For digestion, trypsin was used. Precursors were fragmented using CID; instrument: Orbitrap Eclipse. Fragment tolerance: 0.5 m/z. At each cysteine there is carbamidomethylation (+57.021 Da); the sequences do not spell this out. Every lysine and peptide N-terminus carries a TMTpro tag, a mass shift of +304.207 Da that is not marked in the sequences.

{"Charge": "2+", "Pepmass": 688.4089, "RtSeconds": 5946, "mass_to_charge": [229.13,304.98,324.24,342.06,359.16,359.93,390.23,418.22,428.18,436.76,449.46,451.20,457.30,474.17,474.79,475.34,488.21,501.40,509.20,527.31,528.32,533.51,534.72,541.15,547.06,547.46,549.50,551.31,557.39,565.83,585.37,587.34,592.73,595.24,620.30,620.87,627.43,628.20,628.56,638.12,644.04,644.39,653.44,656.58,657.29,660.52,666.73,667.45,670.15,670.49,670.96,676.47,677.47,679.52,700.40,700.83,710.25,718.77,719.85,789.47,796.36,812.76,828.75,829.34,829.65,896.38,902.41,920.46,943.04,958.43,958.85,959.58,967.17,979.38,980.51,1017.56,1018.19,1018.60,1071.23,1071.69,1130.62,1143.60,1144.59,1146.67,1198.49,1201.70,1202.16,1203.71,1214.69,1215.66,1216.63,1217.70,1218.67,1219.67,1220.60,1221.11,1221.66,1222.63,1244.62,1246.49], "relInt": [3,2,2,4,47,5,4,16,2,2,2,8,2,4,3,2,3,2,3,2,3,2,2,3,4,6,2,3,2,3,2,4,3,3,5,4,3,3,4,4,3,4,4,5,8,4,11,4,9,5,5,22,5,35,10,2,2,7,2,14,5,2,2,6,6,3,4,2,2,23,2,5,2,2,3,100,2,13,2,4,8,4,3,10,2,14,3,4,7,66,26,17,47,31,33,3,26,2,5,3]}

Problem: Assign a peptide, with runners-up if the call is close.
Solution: IEELLDLAR (0.99)

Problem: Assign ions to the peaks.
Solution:
b6	1017.56
y3	359.16
precursor-H2O++	679.52
y8	958.43
b3	676.47
b1	418.22
b4	789.47
b8	1201.70
y6	700.40
b7	1130.62
b3 M+1	677.47
a1	390.23
y5	587.34
y4	474.17

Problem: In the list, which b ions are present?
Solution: b1, b3, b4, b6, b7 and b8.

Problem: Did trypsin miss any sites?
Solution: Count: 0.

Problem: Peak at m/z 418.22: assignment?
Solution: m/z 418.22 is labelled b1, which refers to the first residue (I), charge 1+.